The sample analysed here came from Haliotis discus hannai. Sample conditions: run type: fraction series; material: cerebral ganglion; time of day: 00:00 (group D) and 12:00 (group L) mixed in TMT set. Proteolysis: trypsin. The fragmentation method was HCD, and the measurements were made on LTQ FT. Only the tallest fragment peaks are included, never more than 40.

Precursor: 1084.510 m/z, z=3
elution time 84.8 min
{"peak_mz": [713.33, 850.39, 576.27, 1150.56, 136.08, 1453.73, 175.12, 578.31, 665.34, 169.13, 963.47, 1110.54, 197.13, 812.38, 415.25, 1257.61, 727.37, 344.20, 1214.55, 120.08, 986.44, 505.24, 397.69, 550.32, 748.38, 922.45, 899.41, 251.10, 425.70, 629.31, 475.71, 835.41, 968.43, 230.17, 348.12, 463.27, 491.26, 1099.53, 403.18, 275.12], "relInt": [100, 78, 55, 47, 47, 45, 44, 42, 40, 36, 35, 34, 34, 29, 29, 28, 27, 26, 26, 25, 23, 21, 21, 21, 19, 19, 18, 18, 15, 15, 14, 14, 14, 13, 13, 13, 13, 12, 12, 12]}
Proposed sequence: [+229.1629]-GQYSMSSLEYSAFDPVFFLHHANTDR at M+3 90%
PTMs: a TMT 6/10/11-plex tag on the N-terminus
Intensity explained: 74%
Bond coverage: 12 of 25
Neutral mass: 3250.508 Da (M+3 peak)
Matched peaks: 175.12 = y1 | 505.24 = y4 | 576.27 = y5 | 713.33 = y6 | 850.39 = y7 | 425.70 = y7++ | 963.47 = y8 | 1110.54 = y9 | 1257.61 = y10 | 629.31 = y10++ | 1453.73 = y12 | 727.37 = y12++ | 415.25 = b2 | 578.31 = b3 | 665.34 = b4 | 550.32 = a3 | 169.13 = internal PV-CO | 197.13 = internal PV | 251.10 = internal YS | 275.12 = internal HH | 344.20 = internal PVF | 491.26 = internal PVFF | 120.08 = imm(F) | 136.08 = imm(Y) | 230.17 = cleaved tag